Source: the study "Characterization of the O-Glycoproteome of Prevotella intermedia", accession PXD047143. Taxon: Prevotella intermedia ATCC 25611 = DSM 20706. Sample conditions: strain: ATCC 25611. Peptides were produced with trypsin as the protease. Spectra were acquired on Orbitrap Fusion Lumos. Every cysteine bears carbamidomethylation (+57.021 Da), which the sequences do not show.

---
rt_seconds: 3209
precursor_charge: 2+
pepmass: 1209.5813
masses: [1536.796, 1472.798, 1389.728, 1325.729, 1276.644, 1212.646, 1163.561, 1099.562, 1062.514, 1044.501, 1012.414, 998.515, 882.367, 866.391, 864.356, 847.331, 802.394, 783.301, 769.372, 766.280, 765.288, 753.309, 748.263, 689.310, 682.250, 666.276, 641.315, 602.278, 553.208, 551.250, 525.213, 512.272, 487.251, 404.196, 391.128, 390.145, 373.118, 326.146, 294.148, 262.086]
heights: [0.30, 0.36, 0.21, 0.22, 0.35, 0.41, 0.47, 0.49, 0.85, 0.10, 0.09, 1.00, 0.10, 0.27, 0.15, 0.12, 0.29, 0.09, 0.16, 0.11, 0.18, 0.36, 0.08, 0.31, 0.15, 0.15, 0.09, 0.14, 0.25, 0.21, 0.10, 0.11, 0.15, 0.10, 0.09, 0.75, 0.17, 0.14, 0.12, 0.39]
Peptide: M(ox)NQYETVFILTPVLSDEQM(ox)K
Reliability: 99%
PTMs: oxidation on M1 and oxidation on M19 | Theoretical neutral mass: 2417.1495 Da | Precursor error: -0.6 ppm | Matched intensity: 94% | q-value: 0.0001 | Protein's organism: Prevotella intermedia | Order not shown by the fragments: M1-N2, P12-V13, E17-Q18, M19-K20
Matched peaks:
y2: 294.148
y4: 551.250
y5: 666.276
y6: 753.309
y7: 866.391
y9: 1062.514
y10: 1163.561
y11: 1276.644
y12: 1389.728
y13: 1536.796
b2: 262.086
b3: 390.145
b4: 553.208
b5: 682.250
b6: 783.301
b7: 882.367
y3-H2O: 404.196
y4-CH4SO: 487.251
y5-CH4SO: 602.278
y6-CH4SO: 689.310
y7-CH4SO: 802.394
y9-CH4SO: 998.515
y9-H2O: 1044.501
y10-CH4SO: 1099.562
y11-CH4SO: 1212.646
y12-CH4SO: 1325.729
y13-CH4SO: 1472.798
b3-CH4SO: 326.146
b3-NH3: 373.118
b6-H2O: 765.288
b7-H2O: 864.356
b8-NH3: 1012.414
a4: 525.213
internal PVLSD: 512.272
internal PVLSDE: 641.315